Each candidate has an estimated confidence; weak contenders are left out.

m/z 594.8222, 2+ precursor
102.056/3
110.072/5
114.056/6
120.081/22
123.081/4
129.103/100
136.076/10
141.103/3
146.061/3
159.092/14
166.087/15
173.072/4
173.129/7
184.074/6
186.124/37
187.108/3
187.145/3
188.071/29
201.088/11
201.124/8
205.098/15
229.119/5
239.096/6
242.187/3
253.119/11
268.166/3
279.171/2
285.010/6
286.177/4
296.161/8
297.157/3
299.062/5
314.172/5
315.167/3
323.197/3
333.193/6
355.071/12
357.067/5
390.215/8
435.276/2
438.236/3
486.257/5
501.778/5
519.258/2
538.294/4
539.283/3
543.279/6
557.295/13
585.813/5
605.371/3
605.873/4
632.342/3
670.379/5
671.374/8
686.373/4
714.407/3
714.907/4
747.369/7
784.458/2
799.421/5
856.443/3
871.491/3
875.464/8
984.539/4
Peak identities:
  102.056 Imm-E
  114.056 b1
  159.092 Imm-W
  201.088 b2
  205.098 y1
  286.177 a3
  296.161 b3-H2O
  297.157 internal EGK-H2O
  314.172 b3
  315.167 internal EGK
  333.193 y2
  390.215 y3
  438.236 y7²⁺
  486.257 internal KDLE
  519.258 y4
  538.294 y9²⁺
  539.283 b5-H2O
  557.295 b5
  585.813 parent-H2O²⁺
  632.342 y5
  670.379 b6
  747.369 y6
  799.421 b7
  856.443 b8
  875.464 y7
  984.539 b9
Best hit: [Acetyl]-ASLKDLEGKW - high, 99%
PTMs: acetylation on the N-terminus
Theoretical neutral mass: 1187.6186 Da
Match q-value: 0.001
Precursor neutral mass: 1187.630 Da

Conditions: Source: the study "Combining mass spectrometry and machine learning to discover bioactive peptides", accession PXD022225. Derived from Mus musculus. Sample conditions: material: brain; strain: C57BL/KS; genotype: Lepr db/+; health: lean control; time: age 15 weeks. Protease digestion: not performed. Fragment ions were generated by HCD.